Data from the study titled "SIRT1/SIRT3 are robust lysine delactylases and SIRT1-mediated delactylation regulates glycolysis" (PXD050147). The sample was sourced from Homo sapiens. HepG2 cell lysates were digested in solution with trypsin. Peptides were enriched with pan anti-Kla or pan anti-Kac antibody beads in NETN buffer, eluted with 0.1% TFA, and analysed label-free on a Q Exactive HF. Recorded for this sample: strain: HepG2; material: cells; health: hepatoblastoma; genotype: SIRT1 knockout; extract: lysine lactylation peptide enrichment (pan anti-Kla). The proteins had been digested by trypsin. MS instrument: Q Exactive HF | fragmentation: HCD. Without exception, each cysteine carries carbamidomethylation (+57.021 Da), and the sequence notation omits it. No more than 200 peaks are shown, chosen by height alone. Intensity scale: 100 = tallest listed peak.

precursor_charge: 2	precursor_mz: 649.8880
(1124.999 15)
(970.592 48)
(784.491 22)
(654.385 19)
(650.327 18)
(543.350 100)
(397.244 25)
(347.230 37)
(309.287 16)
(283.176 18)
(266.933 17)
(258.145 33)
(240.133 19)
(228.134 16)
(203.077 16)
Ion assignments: 347.230 y2 +K[+72.0211]K, 543.350 y4 +PV, 784.491 y6 +LQ, 970.592 y8 +SV, 258.145 b3 +VGT, 654.385 y5-NH3, 240.133 b3-H2O, 397.244 int PVK[+72.0211]
Proposed sequence: VGTASVLQPVK[+72.0211]K
Posterior probability: 35%
Close rivals: none
Measured neutral mass: 1297.761 Da